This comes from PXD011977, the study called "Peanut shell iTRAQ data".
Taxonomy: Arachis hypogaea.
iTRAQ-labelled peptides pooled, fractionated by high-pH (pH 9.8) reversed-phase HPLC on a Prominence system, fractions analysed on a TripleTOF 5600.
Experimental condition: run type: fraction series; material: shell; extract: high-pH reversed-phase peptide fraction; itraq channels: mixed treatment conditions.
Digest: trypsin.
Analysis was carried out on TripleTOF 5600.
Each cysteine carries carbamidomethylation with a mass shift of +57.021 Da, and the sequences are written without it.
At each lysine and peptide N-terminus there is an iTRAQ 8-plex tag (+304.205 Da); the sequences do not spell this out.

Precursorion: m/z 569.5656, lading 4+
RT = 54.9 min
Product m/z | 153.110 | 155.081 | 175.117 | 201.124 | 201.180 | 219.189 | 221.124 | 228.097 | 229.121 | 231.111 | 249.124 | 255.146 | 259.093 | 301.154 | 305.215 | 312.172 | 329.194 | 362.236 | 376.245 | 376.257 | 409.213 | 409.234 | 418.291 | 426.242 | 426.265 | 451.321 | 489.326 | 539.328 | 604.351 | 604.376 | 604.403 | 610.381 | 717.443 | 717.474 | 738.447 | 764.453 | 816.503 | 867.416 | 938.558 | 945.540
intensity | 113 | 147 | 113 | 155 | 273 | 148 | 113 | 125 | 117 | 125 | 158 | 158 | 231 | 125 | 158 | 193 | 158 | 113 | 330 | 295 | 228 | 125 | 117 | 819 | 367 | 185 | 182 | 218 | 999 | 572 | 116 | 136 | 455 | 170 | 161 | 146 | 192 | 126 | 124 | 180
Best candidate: ALDLVEFTGSVTQALPGPR (secure, 99%)
Modifications: only the fixed ones
Theoretical neutral mass: 2274.2527 Da
Mass error: -8.5 ppm
Explained intensity: 47%
Backbone bonds with an ion: 10 of 18
Species: Arachis hypogaea
Measured neutral mass: 2274.233 Da
Order not fixed by the main ion series: F7-A14, G17-P18
Peak assignments: 155.08 (int(PG)); 175.12 (y1); 255.15 (y2-NH3); 329.19 (y3); 376.25 (b1); 409.21 (y4-NH3); 426.24 (y4); 489.33 (b2); 539.33 (y5); 604.35 (b3); 717.44 (b4); 816.50 (b5); 945.54 (b6)